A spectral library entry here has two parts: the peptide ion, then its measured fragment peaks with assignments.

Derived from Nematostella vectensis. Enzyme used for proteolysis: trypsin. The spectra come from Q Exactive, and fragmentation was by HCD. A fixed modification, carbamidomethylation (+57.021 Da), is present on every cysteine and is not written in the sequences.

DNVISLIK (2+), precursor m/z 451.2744
pic 70.066 / 0.114
pic 72.082 / 0.258 "imm V"
pic 74.061 / 0.064
pic 84.045 / 0.063
pic 84.082 / 0.147 "imm K-NH3"
pic 86.097 / 1.000 "imm L/I"
pic 87.056 / 0.089 "imm N"
pic 88.040 / 0.186 "a1"
pic 97.723 / 0.093
pic 110.072 / 0.084
pic 115.051 / 0.086
pic 120.081 / 0.986
pic 129.103 / 0.192 "y1-H2O"
pic 130.087 / 0.088 "y1-NH3"
pic 136.077 / 0.067
pic 147.077 / 0.076
pic 147.113 / 0.186 "y1"
pic 166.087 / 0.555
pic 177.103 / 0.167
pic 185.056 / 0.131
pic 201.124 / 0.118 "int. IS"
pic 202.083 / 0.104 "a2"
pic 205.098 / 0.057
pic 207.114 / 0.071
pic 212.067 / 0.073 "b2-H2O"
pic 213.050 / 0.083 "b2-NH3"
pic 230.078 / 0.513 "b2"
pic 233.165 / 0.081
pic 235.109 / 0.072
pic 253.119 / 0.170
pic 260.198 / 0.147 "y2"
pic 284.126 / 0.138
pic 296.197 / 0.064 "int. ISL-H2O"
pic 314.208 / 0.085 "int. ISL"
pic 329.146 / 0.084 "b3"
pic 384.193 / 0.079
pic 397.210 / 0.175
pic 460.314 / 0.417 "y4"
pic 573.399 / 0.288 "y5"
pic 672.469 / 0.125 "y6"
Assignment confidence: confident, 99%